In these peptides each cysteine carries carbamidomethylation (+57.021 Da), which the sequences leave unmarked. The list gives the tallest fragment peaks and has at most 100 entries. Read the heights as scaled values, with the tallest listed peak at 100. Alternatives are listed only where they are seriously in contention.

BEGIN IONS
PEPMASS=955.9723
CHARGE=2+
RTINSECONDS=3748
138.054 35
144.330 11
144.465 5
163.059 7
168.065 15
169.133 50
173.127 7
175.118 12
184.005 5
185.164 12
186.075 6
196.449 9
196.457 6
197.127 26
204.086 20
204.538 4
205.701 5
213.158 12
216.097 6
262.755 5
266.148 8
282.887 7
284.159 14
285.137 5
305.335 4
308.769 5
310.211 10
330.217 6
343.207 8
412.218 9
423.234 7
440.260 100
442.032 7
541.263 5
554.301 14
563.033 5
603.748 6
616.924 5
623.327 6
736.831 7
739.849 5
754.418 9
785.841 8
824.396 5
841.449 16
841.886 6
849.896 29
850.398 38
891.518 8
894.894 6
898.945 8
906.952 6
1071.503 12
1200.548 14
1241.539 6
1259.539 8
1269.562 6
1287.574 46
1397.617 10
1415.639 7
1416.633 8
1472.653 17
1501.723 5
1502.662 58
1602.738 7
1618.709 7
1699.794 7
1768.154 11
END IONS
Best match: VLPVSQSEDDSSLNPPAR 99%
Mods: none
Elemental formula: C80H131N23O31
Calculated mass: 1909.9381 Da
Intensity explained: 62%
Annotated peaks: 175.118 y1 +R, 343.207 y3 +PA, 440.260 y4 +P, 554.301 y5 +N, 754.418 y7 +SL, 841.449 y8 +S, 1071.503 y10 +DD, 1200.548 y11 +E, 1287.574 y12 +S, 1415.639 y13 +Q, 1502.662 y14 +S, 849.896 y16^2 +PV, 213.158 b2 +VL, 310.211 b3 +P, 423.234 y4-17, 1269.562 y12-18, 1397.617 y13-18, 185.164 a2, 169.133 int PV-28, 197.127 int PV, 216.097 int SQ, 266.148 int PPA, 284.159 int PVS, 412.218 int PVSQ, 850.398 y16^2 13C, 1416.633 y13 13C

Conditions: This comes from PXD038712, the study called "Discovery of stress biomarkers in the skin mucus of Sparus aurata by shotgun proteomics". organism=Sparus aurata. The sample: material: skin mucus; treatment: hypoxia. Cleaved with trypsin. Spectra from Q Exactive.